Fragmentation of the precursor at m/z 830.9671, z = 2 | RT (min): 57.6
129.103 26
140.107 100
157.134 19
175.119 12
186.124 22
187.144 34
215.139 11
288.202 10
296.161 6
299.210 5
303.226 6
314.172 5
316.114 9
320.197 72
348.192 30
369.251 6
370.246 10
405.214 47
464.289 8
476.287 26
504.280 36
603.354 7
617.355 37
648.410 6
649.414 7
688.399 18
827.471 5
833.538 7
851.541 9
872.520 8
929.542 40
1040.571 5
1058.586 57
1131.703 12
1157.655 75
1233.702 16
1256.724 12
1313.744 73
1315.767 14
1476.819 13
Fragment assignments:
175.119	y1
288.202	y2
688.399	y6
872.520	y7
929.542	y8
1058.586	y9
1256.724	y11
1313.744	y12
1476.819	y13
348.192	b2
405.214	b3
504.280	b4
603.354	b5
1157.655	b10
1040.571	y9-H2O
157.134	a1
320.197	a2
476.287	a4
369.251	internal-K[+56.0262]AL
Ranking: {"K[+56.0262]YGVVEGK[+56.0262]ALSELR": 0.85, "another sequence or form": 0.15}
Chemical formula: C75H125N19O23
Calculated mass: 1659.9196 Da
Explained intensity: 61%
From protein: Fructose-2,6-bisphosphatase TIGAR (TIGAR, Q9NQ88)
Position in protein: 91-104
Observed mass: 1659.920 Da

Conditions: The biological material was derived from Homo sapiens. The sample: strain: U2OS; material: cells (histone gel bands from total extract). Proteolytic enzyme: trypsin. Fragmentation by HCD; spectra measured on Q Exactive HF.